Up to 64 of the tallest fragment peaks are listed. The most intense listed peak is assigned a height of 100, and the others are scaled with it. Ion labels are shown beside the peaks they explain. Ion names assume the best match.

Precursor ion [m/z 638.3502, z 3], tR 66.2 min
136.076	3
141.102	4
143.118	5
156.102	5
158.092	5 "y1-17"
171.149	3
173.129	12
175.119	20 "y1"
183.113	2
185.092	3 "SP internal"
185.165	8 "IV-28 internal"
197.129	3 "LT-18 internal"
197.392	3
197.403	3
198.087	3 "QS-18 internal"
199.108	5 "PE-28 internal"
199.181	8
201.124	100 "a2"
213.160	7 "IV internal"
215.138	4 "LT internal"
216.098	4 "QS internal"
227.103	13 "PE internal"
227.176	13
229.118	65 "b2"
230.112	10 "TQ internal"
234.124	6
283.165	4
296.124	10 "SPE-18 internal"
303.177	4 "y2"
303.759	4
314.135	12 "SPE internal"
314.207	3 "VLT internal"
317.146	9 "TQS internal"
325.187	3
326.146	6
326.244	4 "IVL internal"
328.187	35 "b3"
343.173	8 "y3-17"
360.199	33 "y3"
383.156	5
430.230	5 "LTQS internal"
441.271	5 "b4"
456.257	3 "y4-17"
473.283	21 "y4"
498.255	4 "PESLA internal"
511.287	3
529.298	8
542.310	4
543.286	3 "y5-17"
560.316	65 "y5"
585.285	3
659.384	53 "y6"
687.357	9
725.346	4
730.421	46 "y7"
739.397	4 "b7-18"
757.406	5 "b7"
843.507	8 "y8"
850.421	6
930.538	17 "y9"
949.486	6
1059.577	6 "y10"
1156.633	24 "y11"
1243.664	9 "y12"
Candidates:
1) DIVLTQSPESLAVSLGQR (very strong, 99%)
PTMs: none; Precursor mass error: +1.2 ppm; Matched intensity: 83%; Cleavages seen: 15 of 17; Observed mass: 1912.029 Da; Cleavage: one end was not made by the enzyme; Order taken from the database: D1-I2, T5-Q6

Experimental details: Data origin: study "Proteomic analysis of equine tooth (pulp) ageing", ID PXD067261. Sample origin: Equus caballus. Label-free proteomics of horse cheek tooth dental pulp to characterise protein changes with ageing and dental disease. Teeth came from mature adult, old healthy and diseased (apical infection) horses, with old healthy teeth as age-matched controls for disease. Peptides were generated by digestion with trypsin. Measurements were performed with Q Exactive HF as the instrument.